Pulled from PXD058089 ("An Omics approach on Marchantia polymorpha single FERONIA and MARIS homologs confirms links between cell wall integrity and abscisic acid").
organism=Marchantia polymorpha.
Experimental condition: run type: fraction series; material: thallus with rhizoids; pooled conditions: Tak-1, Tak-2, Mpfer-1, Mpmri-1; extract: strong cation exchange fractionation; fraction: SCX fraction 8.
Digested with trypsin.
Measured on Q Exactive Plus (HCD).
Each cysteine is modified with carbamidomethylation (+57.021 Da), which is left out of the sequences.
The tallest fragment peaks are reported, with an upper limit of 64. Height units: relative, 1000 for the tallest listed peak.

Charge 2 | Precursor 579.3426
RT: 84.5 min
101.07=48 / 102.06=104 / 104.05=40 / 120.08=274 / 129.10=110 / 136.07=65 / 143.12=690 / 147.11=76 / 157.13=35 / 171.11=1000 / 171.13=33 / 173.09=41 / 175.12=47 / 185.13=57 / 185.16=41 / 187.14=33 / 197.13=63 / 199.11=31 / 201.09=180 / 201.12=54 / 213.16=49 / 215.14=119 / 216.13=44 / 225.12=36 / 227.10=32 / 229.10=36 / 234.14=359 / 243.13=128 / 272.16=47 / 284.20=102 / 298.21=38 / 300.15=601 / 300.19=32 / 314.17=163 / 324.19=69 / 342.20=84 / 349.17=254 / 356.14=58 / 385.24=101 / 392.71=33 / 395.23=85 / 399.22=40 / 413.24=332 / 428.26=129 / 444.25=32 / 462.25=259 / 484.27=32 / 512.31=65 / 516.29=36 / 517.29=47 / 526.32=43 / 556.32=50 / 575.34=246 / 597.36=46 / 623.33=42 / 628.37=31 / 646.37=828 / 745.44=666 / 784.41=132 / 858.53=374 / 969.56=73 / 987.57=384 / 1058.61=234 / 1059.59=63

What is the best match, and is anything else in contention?
VAELVALLDSK, probability 0.99

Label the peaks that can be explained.
147.11 is y1; 234.14 is y2; 349.17 is y3; 462.25 is y4; 575.34 is y5; 646.37 is y6; 745.44 is y7; 858.53 is y8; 987.57 is y9; 1058.61 is y10; 171.11 is b2; 300.15 is b3; 413.24 is b4; 512.31 is b5; 129.10 is y1-H2O; 216.13 is y2-H2O; 444.25 is y4-H2O; 628.37 is y6-H2O; 969.56 is y9-H2O; 395.23 is b4-H2O; 143.12 is a2; 272.16 is a3; 385.24 is a4; 157.13 is internal AL-CO; 173.09 is internal AE-CO; 185.13 is internal AL; 185.16 is internal LV-CO; 201.09 is internal AE; 213.16 is internal LV; 215.14 is internal EL-CO; 225.12 is internal EL-H2O; 243.13 is internal EL; 284.20 is internal LVA; 298.21 is internal ALL; 314.17 is internal AEL; 324.19 is internal ELV-H2O; 342.20 is internal ELV; 102.06 is imm. E